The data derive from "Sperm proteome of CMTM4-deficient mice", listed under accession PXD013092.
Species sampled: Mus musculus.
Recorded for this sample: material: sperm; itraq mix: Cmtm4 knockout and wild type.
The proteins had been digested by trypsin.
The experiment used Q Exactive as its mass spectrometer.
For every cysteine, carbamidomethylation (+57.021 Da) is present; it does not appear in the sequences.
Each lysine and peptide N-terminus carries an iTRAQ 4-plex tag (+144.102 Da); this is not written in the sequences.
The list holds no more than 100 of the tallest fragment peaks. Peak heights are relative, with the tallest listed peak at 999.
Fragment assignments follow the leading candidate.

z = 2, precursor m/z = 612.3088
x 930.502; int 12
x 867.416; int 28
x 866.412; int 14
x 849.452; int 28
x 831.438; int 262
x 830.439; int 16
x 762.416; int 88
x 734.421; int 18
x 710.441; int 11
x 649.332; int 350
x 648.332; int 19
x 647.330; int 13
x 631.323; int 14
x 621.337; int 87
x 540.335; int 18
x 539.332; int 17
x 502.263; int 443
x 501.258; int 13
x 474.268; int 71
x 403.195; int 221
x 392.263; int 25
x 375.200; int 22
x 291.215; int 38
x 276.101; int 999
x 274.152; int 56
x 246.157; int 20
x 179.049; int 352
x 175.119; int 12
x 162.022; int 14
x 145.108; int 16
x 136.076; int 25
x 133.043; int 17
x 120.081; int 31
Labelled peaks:
120.081  immonium F
133.043  immonium C(cam)
145.108  whole tag
179.049  y1
246.157  a1
274.152  b1
276.101  y2
375.200  a2
403.195  b2
474.268  a3
502.263  b3
621.337  a4
631.323  b4-H2O
649.332  b4
734.421  a5
762.416  b5
831.438  b6-H2O
849.452  b6
930.502  b7-H2O
Possible sequences:
1. EEVFLSVPC | 99%
Modifications: only the fixed ones
Error: +0.4 ppm
Source protein: L-lactate dehydrogenase (Ldhal6b, Q8BVP2)
Precursor neutral mass: 1222.603 Da
Cleavage: one end was not made by the enzyme
Order taken from the database: none